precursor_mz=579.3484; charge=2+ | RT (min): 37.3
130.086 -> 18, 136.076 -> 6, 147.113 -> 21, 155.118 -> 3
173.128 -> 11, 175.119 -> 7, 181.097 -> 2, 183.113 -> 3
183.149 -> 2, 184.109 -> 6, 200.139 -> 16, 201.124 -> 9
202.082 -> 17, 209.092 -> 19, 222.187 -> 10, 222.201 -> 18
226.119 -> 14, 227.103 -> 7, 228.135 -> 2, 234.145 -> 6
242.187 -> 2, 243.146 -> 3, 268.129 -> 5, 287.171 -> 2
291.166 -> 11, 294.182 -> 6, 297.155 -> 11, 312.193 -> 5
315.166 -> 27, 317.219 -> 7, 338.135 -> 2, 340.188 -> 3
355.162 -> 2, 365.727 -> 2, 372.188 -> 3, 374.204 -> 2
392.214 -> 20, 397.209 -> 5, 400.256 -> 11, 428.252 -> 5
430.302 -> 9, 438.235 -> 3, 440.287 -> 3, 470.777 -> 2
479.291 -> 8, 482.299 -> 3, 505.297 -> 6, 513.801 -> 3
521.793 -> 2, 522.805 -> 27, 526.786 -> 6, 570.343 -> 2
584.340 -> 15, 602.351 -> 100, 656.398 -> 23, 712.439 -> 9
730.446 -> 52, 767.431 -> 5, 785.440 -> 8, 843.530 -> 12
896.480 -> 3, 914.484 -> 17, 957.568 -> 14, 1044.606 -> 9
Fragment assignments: 147.113 -> y1 +K, 234.145 -> y2 +S, 291.166 -> y3 +G, 392.214 -> y4 +T, 505.297 -> y5 +L, 602.351 -> y6 +P, 730.446 -> y7 +K, 365.727 -> y7++, 843.530 -> y8 +I, 957.568 -> y9 +N, 479.291 -> y9++, 1044.606 -> y10 +S, 522.805 -> y10++, 201.124 -> b2 +LS, 315.166 -> b3 +N, 428.252 -> b4 +I, 130.086 -> y1-NH3, 374.204 -> y4-H2O, 584.340 -> y6-H2O, 712.439 -> y7-H2O, 470.777 -> y9-NH3++, 513.801 -> y10-H2O++, 183.113 -> b2-H2O, 297.155 -> b3-H2O, 173.128 -> a2, 287.171 -> a3, 400.256 -> a4, 570.343 -> parent-H2O++, 200.139 -> internal NI-CO, 202.082 -> internal SN, 228.135 -> internal NI, 242.187 -> internal IK, 294.182 -> internal PLT-H2O, 312.193 -> internal PLT, 440.287 -> internal KPLT
Interpretation: LSNIKPLTGSK
Match confidence: 99%
Modified residues: none
Theoretical neutral mass: 1156.6816 Da
Error: +0.6 ppm
Explained intensity: 70%
Bonds covered: 10 of 10
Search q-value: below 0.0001
Neutral mass: 1156.682 Da
Stretches of unproven order: none
Looks chimeric with: NKEEPELGIK, 2+, precursor 578.81. Ions: 243.146 -> b2, 317.219 -> y3, 372.188 -> b3, 430.302 -> y4, 656.398 -> y6, 785.440 -> y7, 914.484 -> y8

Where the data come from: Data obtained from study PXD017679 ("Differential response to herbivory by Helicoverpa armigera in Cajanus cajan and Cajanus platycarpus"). The analysed material came from Cajanus cajan. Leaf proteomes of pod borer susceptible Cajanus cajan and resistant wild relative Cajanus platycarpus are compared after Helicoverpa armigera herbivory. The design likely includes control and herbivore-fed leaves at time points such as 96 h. The peptides come from proteins digested with trypsin. The mass spectrometer was Q Exactive HF.